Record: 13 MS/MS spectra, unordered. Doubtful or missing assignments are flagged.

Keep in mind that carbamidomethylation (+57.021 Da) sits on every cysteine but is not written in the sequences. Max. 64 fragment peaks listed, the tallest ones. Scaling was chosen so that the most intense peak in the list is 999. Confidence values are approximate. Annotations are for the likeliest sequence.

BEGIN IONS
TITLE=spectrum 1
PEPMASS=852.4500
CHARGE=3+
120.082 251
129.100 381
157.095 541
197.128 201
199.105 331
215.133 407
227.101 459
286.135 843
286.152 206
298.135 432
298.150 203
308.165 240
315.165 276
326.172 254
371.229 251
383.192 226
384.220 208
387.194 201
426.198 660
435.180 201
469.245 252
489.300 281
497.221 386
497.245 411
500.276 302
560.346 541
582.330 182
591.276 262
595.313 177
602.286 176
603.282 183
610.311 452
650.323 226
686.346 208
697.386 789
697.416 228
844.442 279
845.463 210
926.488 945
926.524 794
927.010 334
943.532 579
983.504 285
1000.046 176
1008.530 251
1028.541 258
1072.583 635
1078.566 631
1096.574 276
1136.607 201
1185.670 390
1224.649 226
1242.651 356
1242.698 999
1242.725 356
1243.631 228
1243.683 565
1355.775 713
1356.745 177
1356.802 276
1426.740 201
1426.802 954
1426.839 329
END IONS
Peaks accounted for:
489.300  y5
560.346  y6 +A
697.386  y7 +H
943.532  y9 +VF
1072.583  y10 +E
1185.670  y11 +L
1242.698  y12 +G
1355.775  y13 +L
1426.802  y14 +A
926.488  y18++
1000.046  y19++ +F
1028.541  y20++ +G
157.095  b2 +GV
286.135  b3 +E
500.276  b5 +IT
926.524  y9-NH3
1224.649  y12-H2O
686.346  b7-H2O
129.100  a2
199.105  PE-CO internal
227.101  PE internal
426.198  PEAQ internal
120.082  immonium F
Hits:
#1 GVEITGFPEAQALGLEVFHAGTALK 0.99
Modifications: none | Precursor error: -5.9 ppm | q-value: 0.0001 | From protein: Trifunctional purine biosynthetic protein adenosine-3 (GART, P22102) | Protein positions: 351-375

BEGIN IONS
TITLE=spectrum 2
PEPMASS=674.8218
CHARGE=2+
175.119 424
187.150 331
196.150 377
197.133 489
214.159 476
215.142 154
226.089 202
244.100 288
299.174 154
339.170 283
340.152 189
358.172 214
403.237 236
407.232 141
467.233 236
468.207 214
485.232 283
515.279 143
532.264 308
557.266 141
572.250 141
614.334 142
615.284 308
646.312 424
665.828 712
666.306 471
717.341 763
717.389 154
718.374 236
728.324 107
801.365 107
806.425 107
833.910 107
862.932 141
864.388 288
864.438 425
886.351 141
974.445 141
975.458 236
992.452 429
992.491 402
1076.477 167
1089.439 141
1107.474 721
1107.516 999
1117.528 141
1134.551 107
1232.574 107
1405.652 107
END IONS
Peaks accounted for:
175.119  y1 +R
403.237  y3 +VE
532.264  y4 +E
646.312  y5 +N
717.341  y6 +A
864.438  y7 +F
992.491  y8 +Q
1107.516  y9 +D
485.232  b4
975.458  y8-NH3
339.170  b3-H2O
340.152  b3-NH3
467.233  b4-H2O
468.207  b4-NH3
615.284  b5-NH3
214.159  a2
665.828  precursor-H2O++
666.306  precursor-NH3++
Hits:
#1 QIDQFANEVER 0.99
Modifications: none | Precursor error: -9.5 ppm | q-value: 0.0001 | From protein: Dehydrogenase/reductase SDR family member 6 (BDH2, Q9BUT1) | Protein positions: 64-74

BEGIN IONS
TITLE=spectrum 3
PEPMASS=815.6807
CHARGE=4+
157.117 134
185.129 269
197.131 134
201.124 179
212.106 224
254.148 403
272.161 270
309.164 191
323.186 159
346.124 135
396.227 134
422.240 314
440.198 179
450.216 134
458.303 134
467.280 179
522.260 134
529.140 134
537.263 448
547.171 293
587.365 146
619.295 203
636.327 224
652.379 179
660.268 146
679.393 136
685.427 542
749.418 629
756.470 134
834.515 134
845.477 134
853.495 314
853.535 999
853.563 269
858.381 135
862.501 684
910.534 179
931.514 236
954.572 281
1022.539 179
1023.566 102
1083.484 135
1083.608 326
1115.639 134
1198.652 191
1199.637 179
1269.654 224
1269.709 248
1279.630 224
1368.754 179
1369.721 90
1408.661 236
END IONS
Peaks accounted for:
458.303  y4
685.427  y6 +VQ
756.470  y7 +A
853.535  y8 +P
954.572  y9 +T
1083.608  y10 +E
1198.652  y11 +D
1368.754  y13 +VA
185.129  b2 +AL
272.161  b3 +S
254.148  b3-H2O
1115.639  b11-H2O
346.124  DET internal
396.227  PAVQ internal
422.240  IPPN internal
537.263  PPNID internal
Hits:
#1 ALSIPPNIDVLLCEQEVVADETPAVQAVLR 0.90
Modifications: only the fixed ones | Precursor error: -7.1 ppm | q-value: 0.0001 | From protein: ATP-binding cassette sub-family F member 1 (ABCF1, Q8NE71) | Protein positions: 353-382

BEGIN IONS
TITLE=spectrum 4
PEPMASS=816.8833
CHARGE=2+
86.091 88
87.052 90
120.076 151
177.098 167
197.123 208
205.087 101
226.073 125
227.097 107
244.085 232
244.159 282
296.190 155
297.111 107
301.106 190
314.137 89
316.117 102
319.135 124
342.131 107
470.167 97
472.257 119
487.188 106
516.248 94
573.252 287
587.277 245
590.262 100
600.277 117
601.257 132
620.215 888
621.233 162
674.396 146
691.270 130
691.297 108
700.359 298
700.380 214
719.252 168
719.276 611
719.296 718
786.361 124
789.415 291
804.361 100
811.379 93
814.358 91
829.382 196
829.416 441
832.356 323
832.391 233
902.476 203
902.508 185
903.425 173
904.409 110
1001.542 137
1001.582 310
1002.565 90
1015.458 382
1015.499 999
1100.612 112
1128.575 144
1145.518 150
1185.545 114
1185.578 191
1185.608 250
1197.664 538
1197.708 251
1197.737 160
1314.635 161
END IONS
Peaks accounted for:
472.257  y4
587.277  y5 +D
700.359  y6 +I
829.416  y7 +E
1015.499  y8 +W
1128.575  y9 +L
1185.578  y10 +G
1314.635  y11 +E
319.135  b3 +GFN
804.361  b7
811.379  y7-H2O
487.188  b5-H2O
600.277  b6-H2O
601.257  b6-NH3
786.361  b7-H2O
Hits:
#1 GFNEGLWEIDNNPK 0.99
Modifications: none | Precursor error: -3.6 ppm | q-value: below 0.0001 | From protein: PC4 and SFRS1-interacting protein (PSIP1, O75475) | Protein positions: 76-89

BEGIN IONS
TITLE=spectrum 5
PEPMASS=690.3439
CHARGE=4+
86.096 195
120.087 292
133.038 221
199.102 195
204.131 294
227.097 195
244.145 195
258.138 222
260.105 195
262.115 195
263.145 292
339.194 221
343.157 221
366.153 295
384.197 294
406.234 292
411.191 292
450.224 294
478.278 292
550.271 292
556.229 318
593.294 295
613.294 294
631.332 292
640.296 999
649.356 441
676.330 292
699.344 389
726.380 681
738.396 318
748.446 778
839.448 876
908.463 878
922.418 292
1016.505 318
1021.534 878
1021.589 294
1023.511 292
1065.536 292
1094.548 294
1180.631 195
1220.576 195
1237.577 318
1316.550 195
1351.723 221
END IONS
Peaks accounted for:
204.131  y2 +GK
649.356  y6
748.446  y7 +V
908.463  y8 +C
1021.534  y9 +L
384.197  b3 +FVH
839.448  b7
1065.536  b9 +PE
1237.577  b11 +DG
1220.576  b11-NH3
343.157  LDN internal
86.096  immonium L/I
Hits:
#1 FVHLDNLPEDGLQCVLCVGLQFGK 0.90
Modifications: only the fixed ones | Precursor error: -5.6 ppm | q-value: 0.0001 | From protein: Zinc finger protein 638 (ZNF638, Q14966) | Protein positions: 1010-1033

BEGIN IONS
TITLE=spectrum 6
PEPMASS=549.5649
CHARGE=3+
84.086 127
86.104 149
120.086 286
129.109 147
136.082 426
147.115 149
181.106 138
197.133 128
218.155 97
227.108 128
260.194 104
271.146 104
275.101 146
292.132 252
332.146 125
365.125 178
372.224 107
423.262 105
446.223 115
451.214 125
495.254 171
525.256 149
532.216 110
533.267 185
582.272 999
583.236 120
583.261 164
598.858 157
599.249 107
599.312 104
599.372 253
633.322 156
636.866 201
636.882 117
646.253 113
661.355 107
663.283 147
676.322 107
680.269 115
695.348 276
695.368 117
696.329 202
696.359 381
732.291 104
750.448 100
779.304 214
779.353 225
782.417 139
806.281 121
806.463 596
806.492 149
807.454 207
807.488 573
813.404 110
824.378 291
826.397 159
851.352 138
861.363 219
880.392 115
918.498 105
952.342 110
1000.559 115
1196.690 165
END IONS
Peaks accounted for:
147.115  y1 +K
218.155  y2 +A
525.256  y4 +CF
582.272  y5 +G
695.348  y6 +I
663.283  b6
952.342  b8 +CE
532.216  b5-NH3
646.253  b6-NH3
806.281  b7-NH3
Hits:
#1 ASFENNCEIGCFAK 0.90
Modifications: only the fixed ones | Precursor error: -8.3 ppm | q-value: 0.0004 | From protein: Eukaryotic translation initiation factor 6 (EIF6, P56537) | Protein positions: 5-18

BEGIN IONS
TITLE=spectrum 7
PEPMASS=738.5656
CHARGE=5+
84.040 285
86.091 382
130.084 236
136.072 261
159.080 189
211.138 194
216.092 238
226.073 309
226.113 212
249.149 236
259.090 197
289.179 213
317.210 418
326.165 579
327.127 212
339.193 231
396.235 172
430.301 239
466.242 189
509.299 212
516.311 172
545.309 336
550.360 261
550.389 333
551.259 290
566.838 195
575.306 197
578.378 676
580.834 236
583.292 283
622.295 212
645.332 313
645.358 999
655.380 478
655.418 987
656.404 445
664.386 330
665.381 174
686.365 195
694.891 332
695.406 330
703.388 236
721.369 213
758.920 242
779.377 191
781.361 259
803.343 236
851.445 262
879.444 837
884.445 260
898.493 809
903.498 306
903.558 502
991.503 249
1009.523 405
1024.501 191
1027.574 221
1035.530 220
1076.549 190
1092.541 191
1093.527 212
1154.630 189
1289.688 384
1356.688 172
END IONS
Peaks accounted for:
430.301  y4
655.418  y6 +PQ
898.493  y8 +NE
1154.630  y10 +QQ
1356.688  y12 +SD
578.378  b5
903.558  b8 +PLD
545.309  b9++ +W
580.834  b10++ +A
1289.688  b11 +E
645.358  b11++
694.891  b12++ +V
758.920  b13++ +Q
130.084  y1-NH3
1009.523  y9-NH3
686.365  b12-NH3++
583.292  PLDWA internal
Hits:
#1 RKPPVPLDWAEVQSQGEETNASDQQNEPQLGLK 0.90
Modifications: none | Precursor error: -5.8 ppm | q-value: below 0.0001 | From protein: SUMO-activating enzyme subunit 2 (UBA2, Q9UBT2) | Protein positions: 276-308

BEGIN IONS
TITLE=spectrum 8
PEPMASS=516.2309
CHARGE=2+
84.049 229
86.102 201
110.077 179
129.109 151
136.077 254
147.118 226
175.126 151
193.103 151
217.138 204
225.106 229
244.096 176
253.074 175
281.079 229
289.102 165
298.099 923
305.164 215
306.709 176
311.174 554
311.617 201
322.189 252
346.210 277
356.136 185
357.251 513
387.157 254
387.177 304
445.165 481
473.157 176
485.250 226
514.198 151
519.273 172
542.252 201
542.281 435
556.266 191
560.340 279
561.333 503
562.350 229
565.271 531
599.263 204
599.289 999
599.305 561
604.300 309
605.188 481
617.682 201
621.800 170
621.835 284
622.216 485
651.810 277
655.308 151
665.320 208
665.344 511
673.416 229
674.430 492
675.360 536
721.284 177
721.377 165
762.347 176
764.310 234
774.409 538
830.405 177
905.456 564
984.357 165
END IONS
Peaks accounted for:
322.189  y2 +FR
485.250  y3 +Y
542.281  y4 +G
599.289  y5 +G
762.347  y6 +Y
305.164  y2-NH3
136.077  immonium Y
Hits:
#1 (pyro)-QGTYGGYFR 0.90
Modifications: cyclisation to pyroglutamate on the N-terminus | Precursor error: -3.5 ppm | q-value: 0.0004

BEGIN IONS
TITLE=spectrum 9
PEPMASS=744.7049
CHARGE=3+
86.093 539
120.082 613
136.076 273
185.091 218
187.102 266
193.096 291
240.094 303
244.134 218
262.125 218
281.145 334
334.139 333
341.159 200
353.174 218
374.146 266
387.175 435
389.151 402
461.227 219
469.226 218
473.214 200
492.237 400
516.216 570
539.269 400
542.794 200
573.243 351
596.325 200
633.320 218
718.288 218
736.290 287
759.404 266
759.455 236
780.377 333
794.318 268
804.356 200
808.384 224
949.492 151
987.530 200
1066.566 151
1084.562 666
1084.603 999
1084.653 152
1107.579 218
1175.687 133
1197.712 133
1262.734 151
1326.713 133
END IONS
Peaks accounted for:
987.530  y9
1084.603  y10 +P
542.794  y10++
1326.713  y12 +EI
240.094  b2 +(pyro)-QQ
516.216  b4 +FE
736.290  b6 +GY
1066.566  y10-H2O
718.288  b6-H2O
334.139  FEG internal
86.093  immonium L/I
120.082  immonium F
136.076  immonium Y
Hits:
#1 (pyro)-QQFEGYGLEIPDILNASNLK 0.90
Modifications: cyclisation to pyroglutamate on the N-terminus | Precursor error: -8.1 ppm | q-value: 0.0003 | From protein: Translation machinery-associated protein 16 (TMA16, Q96EY4) | Protein positions: 122-141

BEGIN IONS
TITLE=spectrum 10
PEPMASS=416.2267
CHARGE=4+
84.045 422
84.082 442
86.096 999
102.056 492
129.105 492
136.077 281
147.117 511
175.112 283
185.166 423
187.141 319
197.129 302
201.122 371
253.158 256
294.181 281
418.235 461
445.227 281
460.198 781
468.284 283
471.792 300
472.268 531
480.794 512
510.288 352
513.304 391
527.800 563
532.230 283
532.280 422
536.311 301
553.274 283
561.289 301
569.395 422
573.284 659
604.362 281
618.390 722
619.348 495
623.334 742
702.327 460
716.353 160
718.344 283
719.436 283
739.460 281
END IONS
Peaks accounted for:
618.390  y5
719.436  y6 +T
480.794  y8++ +QL
460.198  b4
573.284  b5 +L
702.327  b6 +E
471.792  y8-H2O++
472.268  y8-NH3++
536.311  y9-H2O++
445.227  LTTE internal
84.045  immonium E-H2O
84.082  immonium K-NH3
86.096  immonium L/I
102.056  immonium E
Hits:
#1 TKDDLEQLTTEIKK 0.90
Modifications: none | Precursor error: -6.4 ppm | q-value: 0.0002 | From protein: Syntaxin-3 (STX3, Q13277) | Protein positions: 73-86

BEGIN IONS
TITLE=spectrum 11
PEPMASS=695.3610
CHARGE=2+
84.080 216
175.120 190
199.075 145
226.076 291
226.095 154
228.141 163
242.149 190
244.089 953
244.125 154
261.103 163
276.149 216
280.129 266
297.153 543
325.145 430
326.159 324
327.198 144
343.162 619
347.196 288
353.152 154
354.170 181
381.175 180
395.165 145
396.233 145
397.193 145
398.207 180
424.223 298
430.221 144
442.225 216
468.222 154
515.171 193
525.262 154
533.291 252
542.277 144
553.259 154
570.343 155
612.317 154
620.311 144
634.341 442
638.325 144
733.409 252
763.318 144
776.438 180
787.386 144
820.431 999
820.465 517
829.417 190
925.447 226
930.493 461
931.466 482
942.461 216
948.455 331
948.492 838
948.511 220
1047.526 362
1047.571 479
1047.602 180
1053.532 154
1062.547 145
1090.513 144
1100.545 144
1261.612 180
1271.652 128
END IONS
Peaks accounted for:
347.196  y3 +AEK
533.291  y5 +SV
634.341  y6 +T
733.409  y7 +V
820.431  y8 +S
948.492  y9 +Q
1047.571  y10 +V
244.089  b2 +EN
343.162  b3 +V
442.225  b4 +V
930.493  y9-H2O
931.466  y9-NH3
325.145  b3-H2O
424.223  b4-H2O
553.259  b5-NH3
84.080  immonium K-NH3
Hits:
#1 ENVVQSVTSVAEK 0.99
Modifications: none | Precursor error: -5.2 ppm | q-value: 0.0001 | From protein: Gamma-synuclein (SNCG, O76070) | Protein positions: 46-58

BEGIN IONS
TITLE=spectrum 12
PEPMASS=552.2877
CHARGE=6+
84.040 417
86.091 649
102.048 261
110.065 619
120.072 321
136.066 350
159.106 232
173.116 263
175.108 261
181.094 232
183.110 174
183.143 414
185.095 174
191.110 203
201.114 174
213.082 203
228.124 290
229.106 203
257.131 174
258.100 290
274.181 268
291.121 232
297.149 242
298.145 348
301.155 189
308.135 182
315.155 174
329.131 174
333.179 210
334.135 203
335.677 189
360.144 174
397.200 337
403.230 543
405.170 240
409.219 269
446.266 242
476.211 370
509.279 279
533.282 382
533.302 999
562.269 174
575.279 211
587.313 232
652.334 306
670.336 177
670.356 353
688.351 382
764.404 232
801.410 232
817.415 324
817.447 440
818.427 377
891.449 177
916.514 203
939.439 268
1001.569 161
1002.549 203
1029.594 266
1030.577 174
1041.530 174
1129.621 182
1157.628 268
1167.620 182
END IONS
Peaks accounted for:
446.266  y4
533.302  y5 +S
670.356  y6 +H
817.447  y7 +F
409.219  y7++
916.514  y8 +V
509.279  y9++ +T
801.410  y15++
298.145  b3-NH3
397.200  b4-NH3
Hits:
#1 LNSVQSSERPLFLVHPIEGSTTVFHSLASR 0.60
#2 another sequence or form 0.40

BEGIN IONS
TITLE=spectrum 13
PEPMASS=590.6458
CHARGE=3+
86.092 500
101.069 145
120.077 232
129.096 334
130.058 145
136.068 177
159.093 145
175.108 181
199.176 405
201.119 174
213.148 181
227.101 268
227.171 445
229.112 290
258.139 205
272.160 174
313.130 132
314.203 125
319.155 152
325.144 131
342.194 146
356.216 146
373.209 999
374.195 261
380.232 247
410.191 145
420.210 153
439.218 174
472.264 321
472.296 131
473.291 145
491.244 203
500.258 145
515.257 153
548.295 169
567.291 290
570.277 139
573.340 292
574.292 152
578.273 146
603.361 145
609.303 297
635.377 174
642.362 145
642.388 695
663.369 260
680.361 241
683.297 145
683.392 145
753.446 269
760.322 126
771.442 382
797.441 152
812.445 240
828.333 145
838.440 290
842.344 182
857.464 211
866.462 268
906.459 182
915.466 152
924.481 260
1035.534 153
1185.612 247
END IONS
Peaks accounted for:
373.209  y3 +PEK
642.388  y6 +GLV
857.464  y8 +SQ
227.171  b2 +IL
683.392  b6
812.445  b7 +E
1185.612  b11
Hits:
#1 ILVELDETSQGLVPEK 0.90
Modifications: none | Precursor error: -17.1 ppm | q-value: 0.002 | From protein: Disks large-associated protein 5 (DLGAP5, Q15398) | Protein positions: 59-74

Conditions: Species sampled: Homo sapiens. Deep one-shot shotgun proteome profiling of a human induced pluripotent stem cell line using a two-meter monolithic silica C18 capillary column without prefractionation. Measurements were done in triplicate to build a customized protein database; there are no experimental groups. Tryptic digest of 4 µg cell lysate injected directly onto a 2 m, 100 µm i.d. monolithic silica C18 capillary column; 8 h gradient at 500 nL/min; TripleTOF 5600; triplicate measurements. enzyme=trypsin. The instrument was TripleTOF 5600.